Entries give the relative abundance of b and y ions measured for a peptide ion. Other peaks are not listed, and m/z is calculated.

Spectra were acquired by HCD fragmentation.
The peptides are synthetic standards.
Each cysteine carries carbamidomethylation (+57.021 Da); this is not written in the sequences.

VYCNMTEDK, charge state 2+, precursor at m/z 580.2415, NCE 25
147.113	3	y1
262.140	7	y2
263.139	27	b2
391.182	2	y3
423.170	6	b3
449.176	16	y7++
492.230	10	y4
530.707	34	y8++
537.213	2	b4
623.271	5	y5
668.253	2	b5
737.313	23	y6
897.344	100	y7
898.343	25	b7
1060.407	26	y8

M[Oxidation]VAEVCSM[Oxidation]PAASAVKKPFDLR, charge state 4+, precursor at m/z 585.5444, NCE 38
175.119	11	y1
247.111	19	b2
288.203	100	y2
318.148	15	b3
324.179	4	y5++
388.227	2	y6++
403.230	3	y3
447.191	36	b4
452.274	1	y7++
467.273	2	y13+++
501.808	1	y8++
537.327	2	y9++
546.259	16	b5
550.298	3	y4
580.843	4	y10++
616.362	10	y11++
647.351	55	y5
651.880	8	y12++
700.406	33	y13++
706.290	2	b6
773.924	1	y14++
775.446	21	y6
793.322	2	b7
817.440	2	y15++
903.541	19	y7
1002.609	8	y8
1073.647	5	y9
1160.679	6	y10
1231.716	4	y11
1302.753	2	y12
1399.806	2	y13

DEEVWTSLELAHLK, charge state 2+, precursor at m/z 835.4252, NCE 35
147.113	5	y1
245.077	81	b2
260.197	6	y2
374.119	100	b3
397.256	28	y3
468.293	15	y4
473.188	16	b4
581.377	10	y5
659.267	5	b5
710.420	8	y6
760.315	1	b6
823.504	7	y7
910.536	20	y8
1011.583	29	y9
1197.663	26	y10
1296.731	3	y11

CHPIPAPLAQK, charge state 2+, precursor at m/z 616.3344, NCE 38
147.113	17	y1
275.171	9	y2
298.097	100	b2
346.208	16	y3
387.192	4	b7++
395.150	12	b3
459.293	1	y4
508.234	13	b4
556.345	60	y5
627.382	6	y6
676.324	18	b6
724.435	48	y7
837.519	4	y8
886.460	2	b8
934.572	14	y9
957.497	2	b9

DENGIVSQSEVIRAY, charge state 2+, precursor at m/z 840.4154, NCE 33
182.081	3	y1
245.077	34	b2
253.118	2	y2
359.120	16	b3
409.219	37	y3
416.141	100	b4
522.303	19	y4
529.225	16	b5
621.372	15	y5
628.294	3	b6
750.414	9	y6
837.446	25	y7
965.505	13	y8
1052.537	68	y9
1151.605	67	y10
1264.690	4	y11
1321.711	5	y12

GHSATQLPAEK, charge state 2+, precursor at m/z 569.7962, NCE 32
147.113	11	y1
195.088	100	b2
276.155	10	y2
282.120	20	b3
343.198	1	y6++
347.193	7	y3
348.177	2	b7++
353.157	5	b4
396.704	2	b8++
444.245	87	y4
454.204	3	b5
541.285	9	y10++
557.329	12	y5
582.263	9	b6
685.388	4	y6
695.347	18	b7
786.436	13	y7
857.473	23	y8
863.437	3	b9
944.505	55	y9
992.480	2	b10

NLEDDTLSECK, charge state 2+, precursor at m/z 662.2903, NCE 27
147.113	3	y1
228.134	52	b2
307.143	16	y2
357.177	18	b3
436.186	6	y3
472.204	3	b4
523.218	26	y4
587.231	2	b5
605.269	7	y10++
636.302	10	y5
688.278	3	b6
737.350	13	y6
852.377	12	y7
967.404	53	y8
1096.446	100	y9
1209.530	1	y10

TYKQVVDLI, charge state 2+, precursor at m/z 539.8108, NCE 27
132.102	43	y1
245.186	29	y2
265.118	11	b2
310.674	1	b5++
360.213	8	y3
393.213	5	b3
417.721	41	b7++
459.281	2	y4
474.263	6	b8++
521.272	11	b4
620.340	26	b5
719.409	24	b6
814.503	22	y7
834.436	100	b7
947.520	32	b8
977.567	2	y8

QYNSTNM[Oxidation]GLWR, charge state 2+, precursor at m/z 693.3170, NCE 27
175.119	49	y1
292.129	41	b2
361.198	56	y2
406.172	16	b3
474.282	6	y3
531.304	48	y4
547.756	7	y9++
678.339	36	y5
792.382	73	y6
893.430	56	y7
980.462	64	y8
1094.505	100	y9
1257.568	12	y10

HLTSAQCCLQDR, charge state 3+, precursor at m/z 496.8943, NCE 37
175.119	100	y1
251.150	72	b2
255.637	7	b5++
290.146	27	y2
352.198	10	b3
418.204	73	y3
439.230	34	b4
510.267	58	b5
531.289	87	y4
638.326	33	b6
691.319	90	y5
851.350	53	y6

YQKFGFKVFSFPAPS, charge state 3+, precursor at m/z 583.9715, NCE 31
203.103	100	y2
274.140	2	y3
292.129	16	b2
371.193	2	y4
420.224	2	b3
567.293	5	b4
616.827	2	b10++
624.314	1	b5
690.361	8	b11++
738.887	2	b12++
771.382	2	b6
774.406	5	b13++
998.546	1	b8
1232.646	1	b10
1379.715	2	b11

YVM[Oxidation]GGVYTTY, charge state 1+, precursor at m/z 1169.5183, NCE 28
263.139	10	b2
283.129	10	y2
410.174	38	b3
467.196	7	b4
524.217	98	b5
547.240	7	y4
623.286	100	b6
786.349	37	b7
887.397	19	b8
907.387	10	y8
988.444	11	b9

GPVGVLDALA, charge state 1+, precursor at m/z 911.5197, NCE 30
155.081	25	b2
203.139	8	y2
254.150	60	b3
274.176	12	y3
311.171	54	b4
410.240	100	b5
523.324	66	b6
638.351	35	b7
709.388	71	b8
822.472	36	b9